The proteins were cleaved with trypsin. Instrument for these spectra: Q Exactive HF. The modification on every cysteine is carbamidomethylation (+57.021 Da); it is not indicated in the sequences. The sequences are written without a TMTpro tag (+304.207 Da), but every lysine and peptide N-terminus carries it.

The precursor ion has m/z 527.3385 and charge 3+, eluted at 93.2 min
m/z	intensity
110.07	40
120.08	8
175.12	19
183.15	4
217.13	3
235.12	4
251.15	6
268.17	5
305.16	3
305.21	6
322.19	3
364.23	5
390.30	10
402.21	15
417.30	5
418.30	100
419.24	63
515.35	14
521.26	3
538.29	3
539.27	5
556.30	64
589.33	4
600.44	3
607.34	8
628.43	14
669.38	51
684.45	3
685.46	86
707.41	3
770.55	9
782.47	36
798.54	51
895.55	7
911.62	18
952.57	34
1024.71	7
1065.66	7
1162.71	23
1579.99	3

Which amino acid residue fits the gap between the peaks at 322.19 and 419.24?
With a residue mass of 97.05, proline (P) matches the gap of 97.05.

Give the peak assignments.
175.12: y1
322.19: y2
419.24: y3
556.30: y4
669.38: y5
782.47: y6
895.55: y7
952.57: y8
1065.66: y9
1162.71: y10
418.30: b1
515.35: b2
628.43: b3
685.46: b4
798.54: b5
911.62: b6
1024.71: b7
305.16: y2-17
402.21: y3-17
538.29: y4-18
539.27: y4-17
390.30: a1
600.44: a3
770.55: a5
1579.99: precursor
235.12: int(HP)
251.15: int(LH)
268.17: int(PLG)
364.23: int(LLH)
110.07: imm. H
120.08: imm. F
305.21: whole tag

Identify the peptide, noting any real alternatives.
LPLGLLLHPFR
Confidence: firm, 99%

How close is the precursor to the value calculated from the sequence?
Calc. m/z 527.3384, error +0.1 ppm.